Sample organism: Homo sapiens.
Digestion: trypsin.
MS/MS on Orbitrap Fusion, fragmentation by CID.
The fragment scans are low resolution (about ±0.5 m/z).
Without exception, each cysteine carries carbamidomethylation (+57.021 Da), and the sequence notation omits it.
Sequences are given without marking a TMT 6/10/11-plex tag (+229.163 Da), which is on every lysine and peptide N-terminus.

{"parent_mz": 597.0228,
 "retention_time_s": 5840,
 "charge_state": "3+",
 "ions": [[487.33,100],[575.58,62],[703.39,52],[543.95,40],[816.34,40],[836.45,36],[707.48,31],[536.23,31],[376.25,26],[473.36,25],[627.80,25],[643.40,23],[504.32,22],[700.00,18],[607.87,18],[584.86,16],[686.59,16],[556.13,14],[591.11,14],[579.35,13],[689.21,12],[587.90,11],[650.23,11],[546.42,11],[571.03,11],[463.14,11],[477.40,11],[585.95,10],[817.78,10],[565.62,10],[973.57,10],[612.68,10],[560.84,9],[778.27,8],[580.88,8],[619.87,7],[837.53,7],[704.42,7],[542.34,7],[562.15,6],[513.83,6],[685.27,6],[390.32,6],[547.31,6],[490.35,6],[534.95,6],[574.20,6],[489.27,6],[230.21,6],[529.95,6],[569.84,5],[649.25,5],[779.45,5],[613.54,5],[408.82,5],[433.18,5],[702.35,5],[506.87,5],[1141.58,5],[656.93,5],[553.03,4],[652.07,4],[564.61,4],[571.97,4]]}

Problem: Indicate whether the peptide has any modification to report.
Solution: No modification to report.

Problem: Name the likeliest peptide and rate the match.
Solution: LQAFFHIQAQK 0.99

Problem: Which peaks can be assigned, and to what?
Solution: y_1 (376.25) | y_5^2 (408.82) | y_6^2 (477.40) | b_6^2 (487.33) | y_2 (504.32) | b_3 (542.34) | b_7^2 (543.95) | prec-H2O^3 (591.11) | b_8^2 (607.87) | b_9^2 (643.40) | y_4 (703.39) | y_4+i (704.42) | b_10^2 (707.48) | y_5 (816.34) | b_5 (836.45) | b_5+i (837.53) | b_6 (973.57)

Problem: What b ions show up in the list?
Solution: b3, b5, b6, b7, b8, b9 and b10.

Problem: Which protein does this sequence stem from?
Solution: Bromodomain adjacent to zinc finger domain protein 1A (BAZ1A, Q9NRL2), residues 1522 to 1532.

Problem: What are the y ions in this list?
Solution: y1, y2, y4, y5 and y6.